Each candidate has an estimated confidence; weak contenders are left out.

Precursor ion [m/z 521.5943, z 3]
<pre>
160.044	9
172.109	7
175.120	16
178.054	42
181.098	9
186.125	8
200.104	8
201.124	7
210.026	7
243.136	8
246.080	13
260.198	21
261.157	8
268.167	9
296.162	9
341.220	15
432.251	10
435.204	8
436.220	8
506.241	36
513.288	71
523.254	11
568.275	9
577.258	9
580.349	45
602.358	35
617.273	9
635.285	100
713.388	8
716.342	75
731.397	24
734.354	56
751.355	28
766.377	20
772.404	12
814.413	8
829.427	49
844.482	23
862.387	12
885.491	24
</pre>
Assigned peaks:
- 175.120: y1+
- 435.204: y3+
- 506.241: y4+
- 635.285: y5+
- 734.354: y6+
- 716.342: b6+
- 829.427: b7+
- 617.273: y5-H2O+
- 268.167: b2-NH3+
Peptide call: (cam)-VKEGMNIVEAMER
Probability correct: 45%
Other contenders: VK(cam)EGMNIVEAMER - 25%; other - 30%

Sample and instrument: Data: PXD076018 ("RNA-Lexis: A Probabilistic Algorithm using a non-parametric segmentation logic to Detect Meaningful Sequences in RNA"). The sample under study is from Homo sapiens. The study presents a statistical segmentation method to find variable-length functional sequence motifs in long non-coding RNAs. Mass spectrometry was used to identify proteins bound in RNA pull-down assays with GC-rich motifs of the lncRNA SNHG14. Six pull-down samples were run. Cleavage enzyme: trypsin. The peptides were measured on Orbitrap Exploris 480. Where isotope peaks gave a fragment's charge, it was converted to its singly charged m/z.